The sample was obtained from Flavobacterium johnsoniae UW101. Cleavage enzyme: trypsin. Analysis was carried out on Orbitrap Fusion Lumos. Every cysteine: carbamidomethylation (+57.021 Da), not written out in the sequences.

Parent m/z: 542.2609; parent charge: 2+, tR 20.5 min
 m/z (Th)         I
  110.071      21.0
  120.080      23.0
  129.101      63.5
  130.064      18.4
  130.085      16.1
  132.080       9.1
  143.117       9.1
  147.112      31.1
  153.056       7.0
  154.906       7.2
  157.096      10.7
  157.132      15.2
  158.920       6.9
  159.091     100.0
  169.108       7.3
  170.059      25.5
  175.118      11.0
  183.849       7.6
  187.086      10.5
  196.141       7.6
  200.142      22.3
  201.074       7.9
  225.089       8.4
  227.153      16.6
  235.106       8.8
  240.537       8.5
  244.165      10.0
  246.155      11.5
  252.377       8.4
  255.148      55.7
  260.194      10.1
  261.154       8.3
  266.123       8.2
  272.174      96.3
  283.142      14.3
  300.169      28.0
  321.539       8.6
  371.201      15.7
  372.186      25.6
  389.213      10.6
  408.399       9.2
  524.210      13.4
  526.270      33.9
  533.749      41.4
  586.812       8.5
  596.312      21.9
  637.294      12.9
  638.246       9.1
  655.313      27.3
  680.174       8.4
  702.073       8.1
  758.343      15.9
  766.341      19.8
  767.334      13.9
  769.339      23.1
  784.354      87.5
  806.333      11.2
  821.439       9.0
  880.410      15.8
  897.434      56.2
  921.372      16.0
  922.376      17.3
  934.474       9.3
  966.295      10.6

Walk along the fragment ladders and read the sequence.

Since the precursor at m/z 542.2609 has charge 2+, its neutral mass is 1082.507 Da.

Stepping through the y ions from the C-terminus, beginning from water plus a proton (19.018):
y1 147.112: +128.094 = K
y2 261.154: +114.042 = N
y3 389.213: +128.059 = Q
y4 526.270: +137.057 = H
y5 655.313: +129.043 = E
y6 784.354: +129.041 = E
y7 897.434: +113.080 = L/I
End of the y ladder to MH+: 186.08 = W

The spectrum is assigned to WLEEHQNK, calculated mass 1082.515 Da. These steps cannot tell L from I.

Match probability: 99%
Interpreted peaks: 110.071 -> H immonium, 129.101 -> y1-H2O, 130.085 -> y1-NH3, 147.112 -> y1, 159.091 -> W immonium, 261.154 -> y2, 266.123 -> internal HQ, 272.174 -> a2, 300.169 -> b2, 371.201 -> y3-H2O, 372.186 -> y3-NH3, 389.213 -> y3, 524.210 -> internal EEHQ, 526.270 -> y4, 533.749 -> p-NH3++, 655.313 -> y5, 766.341 -> y6-H2O, 767.334 -> y6-NH3, 784.354 -> y6, 880.410 -> y7-NH3, 897.434 -> y7